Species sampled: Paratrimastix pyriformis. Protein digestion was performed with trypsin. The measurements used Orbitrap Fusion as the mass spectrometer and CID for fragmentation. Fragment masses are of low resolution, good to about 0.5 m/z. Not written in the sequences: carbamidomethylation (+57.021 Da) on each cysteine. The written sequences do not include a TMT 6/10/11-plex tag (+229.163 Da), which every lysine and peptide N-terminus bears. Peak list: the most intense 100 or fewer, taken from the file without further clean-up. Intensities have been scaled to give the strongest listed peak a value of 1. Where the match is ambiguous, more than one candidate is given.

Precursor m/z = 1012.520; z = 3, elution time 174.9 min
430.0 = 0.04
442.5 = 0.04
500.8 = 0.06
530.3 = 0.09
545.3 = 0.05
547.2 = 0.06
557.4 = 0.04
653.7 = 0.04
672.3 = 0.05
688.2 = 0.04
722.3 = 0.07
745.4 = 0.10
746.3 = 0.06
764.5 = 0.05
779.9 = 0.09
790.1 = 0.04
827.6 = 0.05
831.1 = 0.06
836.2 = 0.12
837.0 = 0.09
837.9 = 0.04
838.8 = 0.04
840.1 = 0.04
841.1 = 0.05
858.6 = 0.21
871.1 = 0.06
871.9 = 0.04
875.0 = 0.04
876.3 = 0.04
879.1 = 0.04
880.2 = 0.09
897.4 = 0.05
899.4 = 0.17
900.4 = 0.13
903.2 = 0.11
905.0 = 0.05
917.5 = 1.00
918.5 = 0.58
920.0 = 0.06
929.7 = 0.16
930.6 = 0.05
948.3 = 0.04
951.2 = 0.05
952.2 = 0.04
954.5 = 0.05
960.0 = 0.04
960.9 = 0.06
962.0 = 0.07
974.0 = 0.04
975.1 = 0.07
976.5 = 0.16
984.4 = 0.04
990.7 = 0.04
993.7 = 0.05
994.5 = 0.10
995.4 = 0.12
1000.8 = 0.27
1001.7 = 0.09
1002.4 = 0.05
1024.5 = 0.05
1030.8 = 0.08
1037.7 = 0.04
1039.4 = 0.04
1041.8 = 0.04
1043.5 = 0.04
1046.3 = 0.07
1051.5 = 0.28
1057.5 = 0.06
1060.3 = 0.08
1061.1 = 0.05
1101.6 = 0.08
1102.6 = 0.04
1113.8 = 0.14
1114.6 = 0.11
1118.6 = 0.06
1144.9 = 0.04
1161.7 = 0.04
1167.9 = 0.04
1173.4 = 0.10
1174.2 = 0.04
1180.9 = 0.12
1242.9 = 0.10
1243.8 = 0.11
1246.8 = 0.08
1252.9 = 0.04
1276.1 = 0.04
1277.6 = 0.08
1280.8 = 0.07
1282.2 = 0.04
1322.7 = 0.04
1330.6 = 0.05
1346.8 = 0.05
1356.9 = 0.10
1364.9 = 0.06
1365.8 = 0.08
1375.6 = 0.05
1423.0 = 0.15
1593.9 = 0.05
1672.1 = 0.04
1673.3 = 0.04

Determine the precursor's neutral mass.
The calculation (m/z − 1.00728) × 3 returns 3034.538 Da.

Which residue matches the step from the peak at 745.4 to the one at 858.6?
Peak-to-peak difference 113.2; matches leucine or isoleucine (L/I), residue mass 113.1.

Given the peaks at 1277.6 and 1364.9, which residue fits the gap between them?
The separation is 87.3, consistent with serine (S) at residue mass 87.0.

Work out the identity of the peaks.
917.5 y9, 1030.8 y10 +L, 1277.6 y12 +CS, 1364.9 y13 +S, 545.3 b3 +SLD, 745.4 b5 +SI, 858.6 b6 +I, 929.7 b7 +A, 1000.8 b8 +A, 1113.8 b9 +L, 1242.9 b10 +E, 1356.9 b11 +N, 779.9 b13++ +SD, 1672.1 b14 +L, 880.2 b15++ +S, 530.3 y5-NH3, 899.4 y9-H2O, 994.5 b17-H2O++, 1365.8 b25-H2O++, 746.3 b5 iso1, 918.5 y9 iso1, 930.6 b7 iso1, 1001.7 b8 iso1, 1114.6 b9 iso1, 1673.3 b14 iso1

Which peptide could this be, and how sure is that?
SLDSIIAALENSDLSCSLPDGTTGTIR 99%

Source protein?
DEAD-box ATP-dependent RNA helicase 36 (PAPYR_1200, A0ABQ8UUC5), residues 727 to 753.